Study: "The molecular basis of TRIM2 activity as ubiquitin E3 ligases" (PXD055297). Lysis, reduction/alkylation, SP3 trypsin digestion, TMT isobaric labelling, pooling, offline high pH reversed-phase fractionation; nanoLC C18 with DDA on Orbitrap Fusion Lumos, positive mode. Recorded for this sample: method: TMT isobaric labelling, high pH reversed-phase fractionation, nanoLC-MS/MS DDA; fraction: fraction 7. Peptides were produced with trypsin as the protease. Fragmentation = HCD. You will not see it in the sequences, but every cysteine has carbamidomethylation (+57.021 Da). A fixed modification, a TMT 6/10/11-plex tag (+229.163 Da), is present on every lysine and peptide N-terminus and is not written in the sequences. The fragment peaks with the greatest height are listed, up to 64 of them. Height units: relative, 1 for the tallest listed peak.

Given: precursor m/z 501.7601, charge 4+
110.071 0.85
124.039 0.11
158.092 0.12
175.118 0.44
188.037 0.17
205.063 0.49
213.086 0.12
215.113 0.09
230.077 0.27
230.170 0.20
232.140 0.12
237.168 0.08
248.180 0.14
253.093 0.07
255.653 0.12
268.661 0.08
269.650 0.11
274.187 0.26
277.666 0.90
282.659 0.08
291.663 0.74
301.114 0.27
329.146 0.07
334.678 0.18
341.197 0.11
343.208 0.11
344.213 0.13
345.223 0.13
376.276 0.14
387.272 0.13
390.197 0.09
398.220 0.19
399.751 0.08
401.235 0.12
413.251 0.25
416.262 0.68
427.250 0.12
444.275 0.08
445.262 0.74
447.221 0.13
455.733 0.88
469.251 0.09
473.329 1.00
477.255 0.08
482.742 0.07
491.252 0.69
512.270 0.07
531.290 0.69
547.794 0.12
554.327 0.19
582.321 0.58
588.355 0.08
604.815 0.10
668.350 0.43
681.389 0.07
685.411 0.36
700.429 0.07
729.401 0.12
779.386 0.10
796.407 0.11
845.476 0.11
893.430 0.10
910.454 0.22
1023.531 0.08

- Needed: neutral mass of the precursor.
  Result 2003.011 Da; calc: (m/z − 1.00728) × 4.

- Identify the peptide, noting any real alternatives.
  GGTHVNDALNQHDALGR
Probability: 99%

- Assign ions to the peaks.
  imm H (110.07), y1-NH3 (158.09), y1 (175.12), y2-NH3 (215.11), int. ND (230.08), cleaved tag (230.17), y2 (232.14), int. HD (253.09), b4-H2O++ (282.66), b4++ (291.66), int. NDA (301.11), int. VND (329.15), y6++ (334.68), b5++ (341.20), b2 (344.21), y3 (345.22), y7-NH3++ (390.20), b6++ (398.22), y4 (416.26), b3-H2O (427.25), b3 (445.26), b7-NH3++ (447.22), b7++ (455.73), b8-NH3++ (482.74), b8++ (491.25), y9++ (512.27), y5 (531.29), b9++ (547.79), a4 (554.33), b4 (582.32), b10++ (604.82), y6 (668.35), b5 (681.39), y7-NH3 (779.39), y7 (796.41), b7-NH3 (893.43), b7 (910.45), y9 (1023.53)

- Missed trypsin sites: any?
  Count: 0.

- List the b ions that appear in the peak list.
  b2, b3, b4, b5, b6, b7, b8, b9 and b10.

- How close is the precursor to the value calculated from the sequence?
  Referenced to the computed m/z of 501.7607, the error is -1.1 ppm.

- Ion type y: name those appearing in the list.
  y1, y2, y3, y4, y5, y6, y7 and y9.